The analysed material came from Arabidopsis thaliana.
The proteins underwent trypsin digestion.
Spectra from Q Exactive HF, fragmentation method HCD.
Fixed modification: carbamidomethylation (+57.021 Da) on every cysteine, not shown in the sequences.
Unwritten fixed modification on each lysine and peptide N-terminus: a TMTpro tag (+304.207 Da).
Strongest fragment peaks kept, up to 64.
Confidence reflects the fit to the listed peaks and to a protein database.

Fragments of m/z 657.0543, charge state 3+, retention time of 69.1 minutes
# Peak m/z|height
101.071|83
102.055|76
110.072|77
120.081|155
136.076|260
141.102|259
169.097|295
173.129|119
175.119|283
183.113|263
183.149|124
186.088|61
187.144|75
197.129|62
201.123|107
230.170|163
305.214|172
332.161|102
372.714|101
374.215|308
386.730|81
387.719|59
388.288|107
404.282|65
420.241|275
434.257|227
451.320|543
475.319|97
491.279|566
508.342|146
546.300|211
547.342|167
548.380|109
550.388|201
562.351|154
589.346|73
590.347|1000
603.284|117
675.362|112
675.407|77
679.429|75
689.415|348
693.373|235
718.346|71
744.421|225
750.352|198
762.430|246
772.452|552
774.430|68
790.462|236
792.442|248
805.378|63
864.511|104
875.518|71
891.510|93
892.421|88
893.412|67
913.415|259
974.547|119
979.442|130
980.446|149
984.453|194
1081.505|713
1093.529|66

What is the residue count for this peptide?
Residue count: 13.

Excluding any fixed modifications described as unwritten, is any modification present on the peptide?
No, none.

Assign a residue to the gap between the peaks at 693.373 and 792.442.
Peak-to-peak difference 99.069; matches valine (V), residue mass 99.068.

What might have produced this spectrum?
DVSSVVTIGQEVK
Probability: 0.99

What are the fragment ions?
- imm. Q, 101.07
- imm. E, 102.06
- cleaved tag, 305.21
- b(1), 420.24
- y(1), 451.32
- y(2), 550.39
- b(4)-H2O, 675.36
- y(3), 679.43
- b(4), 693.37
- b(5)-H2O, 774.43
- y(4)-NH3, 790.46
- b(5), 792.44
- y(5), 864.51
- b(6), 891.51
- b(7)-H2O, 974.55

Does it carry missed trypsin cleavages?
No.

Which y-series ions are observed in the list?
y1, y2, y3 and y5.

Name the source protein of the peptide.
Polyprotein of EF-Ts, chloroplastic (PETs, Q9SZD6), residues 175 to 187 (other genes whose proteins hold it: 1).